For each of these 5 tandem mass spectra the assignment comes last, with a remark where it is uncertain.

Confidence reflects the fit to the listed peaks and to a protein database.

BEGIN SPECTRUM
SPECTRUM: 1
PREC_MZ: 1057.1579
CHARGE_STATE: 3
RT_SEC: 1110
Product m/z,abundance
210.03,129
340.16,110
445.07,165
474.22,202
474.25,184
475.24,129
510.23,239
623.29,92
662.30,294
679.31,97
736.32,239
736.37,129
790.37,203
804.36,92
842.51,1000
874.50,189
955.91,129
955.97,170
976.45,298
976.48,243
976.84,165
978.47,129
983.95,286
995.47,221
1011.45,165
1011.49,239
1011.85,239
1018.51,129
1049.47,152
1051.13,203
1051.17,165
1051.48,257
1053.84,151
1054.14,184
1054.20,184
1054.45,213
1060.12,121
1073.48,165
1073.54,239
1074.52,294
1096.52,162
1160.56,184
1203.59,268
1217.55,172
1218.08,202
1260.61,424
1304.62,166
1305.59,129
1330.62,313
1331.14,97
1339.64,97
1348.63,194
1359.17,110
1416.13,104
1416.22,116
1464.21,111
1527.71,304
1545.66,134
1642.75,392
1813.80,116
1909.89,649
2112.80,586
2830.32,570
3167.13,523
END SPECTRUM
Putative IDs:
1) GGAGPP(ox)GPEGGKGPAGPP(ox)GP(ox)PGASGSP(ox)GLQGMP(ox)GER (0.20)
2) GGAGPP(ox)GPEGGKGPAGP(ox)PGPP(ox)GASGSP(ox)GLQGMP(ox)GER (0.10)
3) GGAGPP(ox)GPEGGKGPAGPPGP(ox)P(ox)GASGSP(ox)GLQGMP(ox)GER (0.05)
Neutral mass: 3168.452 Da
Identified fragments under the best match:
340.16 b5
474.22 y4
510.23 b7
662.30 y6
679.31 y14-H2O 2+
736.32 b9
790.37 y7
978.47 b12
983.95 y21 2+
995.47 y33 3+
1051.17 parent-H2O 3+
1051.48 parent-NH3 3+
1096.52 y24 2+
1160.56 y11
1203.59 b15
1217.55 y12
1260.61 b16
1304.62 y13
1330.62 y29 2+
1339.64 b17-H2O
1348.63 b32 2+
1464.21 y32 2+
1527.71 b19
1642.75 y17
1909.89 y20
2830.32 y31

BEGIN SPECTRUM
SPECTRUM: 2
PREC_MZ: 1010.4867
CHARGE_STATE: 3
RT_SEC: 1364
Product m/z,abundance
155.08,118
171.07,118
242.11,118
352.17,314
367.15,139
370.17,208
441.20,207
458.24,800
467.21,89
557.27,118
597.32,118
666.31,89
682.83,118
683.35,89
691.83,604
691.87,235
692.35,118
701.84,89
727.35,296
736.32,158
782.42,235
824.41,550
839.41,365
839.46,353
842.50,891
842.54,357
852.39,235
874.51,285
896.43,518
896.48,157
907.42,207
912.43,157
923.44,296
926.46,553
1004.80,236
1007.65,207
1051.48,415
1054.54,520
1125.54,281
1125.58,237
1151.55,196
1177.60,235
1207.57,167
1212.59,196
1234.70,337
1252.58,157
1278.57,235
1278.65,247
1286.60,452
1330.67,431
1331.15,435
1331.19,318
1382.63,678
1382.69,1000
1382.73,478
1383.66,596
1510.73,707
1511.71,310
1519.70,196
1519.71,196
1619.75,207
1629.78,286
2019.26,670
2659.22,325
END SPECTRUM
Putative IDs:
1) GPSGAPGPDGNKGEAGAVGAP(ox)GSAGASGPGGLPGER (0.40)
Neutral mass: 3028.438 Da
Identified fragments:
155.08 b2
242.11 b3
352.17 b5-H2O
370.17 b5
441.20 y4-NH3
458.24 y4
666.31 b16-H2O 2+
682.83 y16-H2O 2+
691.83 y16 2+
727.35 y17 2+
736.32 b9
782.42 y8
896.43 y22-NH3 2+
926.46 y10
1004.80 parent-NH3 3+
1054.54 y12
1125.58 y13
1212.59 y14
1252.58 y15-NH3
1286.60 b32 2+
1382.69 y16
1510.73 y18
1519.71 b18
1629.78 b20-H2O

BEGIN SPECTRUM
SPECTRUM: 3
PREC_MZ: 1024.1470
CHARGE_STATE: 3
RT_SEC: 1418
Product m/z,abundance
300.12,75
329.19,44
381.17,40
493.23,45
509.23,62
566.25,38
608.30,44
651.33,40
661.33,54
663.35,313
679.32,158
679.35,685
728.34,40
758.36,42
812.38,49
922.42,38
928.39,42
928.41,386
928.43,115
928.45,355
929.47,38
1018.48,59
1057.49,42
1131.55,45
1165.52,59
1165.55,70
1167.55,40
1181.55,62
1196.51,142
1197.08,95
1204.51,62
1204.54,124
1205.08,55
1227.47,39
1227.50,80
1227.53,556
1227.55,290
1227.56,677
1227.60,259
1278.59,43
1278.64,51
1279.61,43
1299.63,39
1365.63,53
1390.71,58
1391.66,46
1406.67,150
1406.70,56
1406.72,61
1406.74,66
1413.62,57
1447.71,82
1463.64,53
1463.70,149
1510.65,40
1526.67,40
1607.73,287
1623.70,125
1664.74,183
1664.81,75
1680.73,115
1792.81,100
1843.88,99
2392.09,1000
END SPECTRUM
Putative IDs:
1) GLP(ox)GPP(ox)GAP(ox)GPQGFQGPPGEP(ox)GEP(ox)GGSGPMGPR (0.30)
Neutral mass: 3069.419 Da
Identified fragments:
329.19 y3
608.30 b7
661.33 b8-H2O
679.35 b8
758.36 y8
928.43 y10
928.45 b11-H2O
1018.48 parent-NH3 3+
1057.49 y11
1131.55 b13
1227.55 y13
1278.59 b14
1365.63 y29 2+
1406.67 b15
1413.62 y15
1463.70 b16
1510.65 y16
1607.73 y17
1664.74 y18
1792.81 y19
1843.88 b20
2392.09 y25

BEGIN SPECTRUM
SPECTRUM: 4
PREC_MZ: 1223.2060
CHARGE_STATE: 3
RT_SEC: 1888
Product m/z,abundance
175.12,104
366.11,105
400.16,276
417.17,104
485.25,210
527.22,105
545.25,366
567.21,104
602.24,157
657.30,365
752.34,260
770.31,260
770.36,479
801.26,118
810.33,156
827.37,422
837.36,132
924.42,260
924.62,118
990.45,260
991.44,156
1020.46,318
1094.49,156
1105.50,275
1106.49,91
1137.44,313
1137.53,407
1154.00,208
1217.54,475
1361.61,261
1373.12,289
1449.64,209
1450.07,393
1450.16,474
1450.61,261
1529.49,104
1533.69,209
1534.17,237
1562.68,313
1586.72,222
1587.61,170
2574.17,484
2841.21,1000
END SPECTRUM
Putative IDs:
1) GSQGSQGPAGPP(ox)GPP(ox)GPP(ox)GPP(ox)GVSGGGYDFGFEGDFYR (0.30)
Neutral mass: 3666.596 Da
Identified fragments:
175.12 y1
417.17 b5
485.25 y3
527.22 b6-H2O
602.24 b7
657.30 y5
752.34 b9-H2O
770.36 b9
810.33 b10-NH3
827.37 b10
837.36 y15 2+
924.42 b11
990.45 y8
1094.49 b13
1154.00 y22 2+
1217.54 parent-NH3 3+
1361.61 b16
1449.64 y29 2+
1533.69 y31 2+
2574.17 y25
2841.21 y28

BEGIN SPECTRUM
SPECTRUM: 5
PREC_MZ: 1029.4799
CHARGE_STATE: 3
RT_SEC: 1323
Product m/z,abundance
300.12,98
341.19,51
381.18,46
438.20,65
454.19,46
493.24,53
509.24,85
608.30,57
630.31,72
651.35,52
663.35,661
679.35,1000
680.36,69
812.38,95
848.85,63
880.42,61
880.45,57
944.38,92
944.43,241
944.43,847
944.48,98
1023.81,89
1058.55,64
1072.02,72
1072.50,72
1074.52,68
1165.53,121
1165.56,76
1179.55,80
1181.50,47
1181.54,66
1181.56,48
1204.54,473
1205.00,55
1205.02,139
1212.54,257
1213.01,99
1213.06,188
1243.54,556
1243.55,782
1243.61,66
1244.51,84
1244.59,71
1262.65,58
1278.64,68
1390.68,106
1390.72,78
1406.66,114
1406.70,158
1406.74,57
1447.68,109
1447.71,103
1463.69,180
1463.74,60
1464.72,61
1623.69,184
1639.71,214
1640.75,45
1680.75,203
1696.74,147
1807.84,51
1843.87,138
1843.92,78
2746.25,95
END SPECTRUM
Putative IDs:
1) GLP(ox)GPP(ox)GAPGPQGFQGPP(ox)GEP(ox)GEP(ox)GGSGPM(ox)GPR (0.25)
2) GLP(ox)GPP(ox)GAP(ox)GPQGFQGPPGEP(ox)GEP(ox)GGSGPM(ox)GPR (0.10)
Neutral mass: 3085.418 Da
Identified fragments under the best match:
300.12 P(ox)GE internal
341.19 b4
381.18 P(ox)GPP(ox) internal
493.24 PP(ox)GAPG internal
509.24 P(ox)GPP(ox)GA internal
608.30 b7
630.31 y6
679.35 b8
848.85 y18 2+
944.43 y10
1023.81 parent-NH3 3+
1179.55 y13-CH4SO
1204.54 y25 2+
1243.54 y13
1244.59 b14-H2O
1390.68 b15
1447.68 b16
1639.71 y17
1640.75 b18-NH3
1696.74 y18
1843.87 b20
2746.25 y29

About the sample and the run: The sample was prepared from Mus musculus. The peptides result from digestion with trypsin. The instrument was TripleTOF 5600.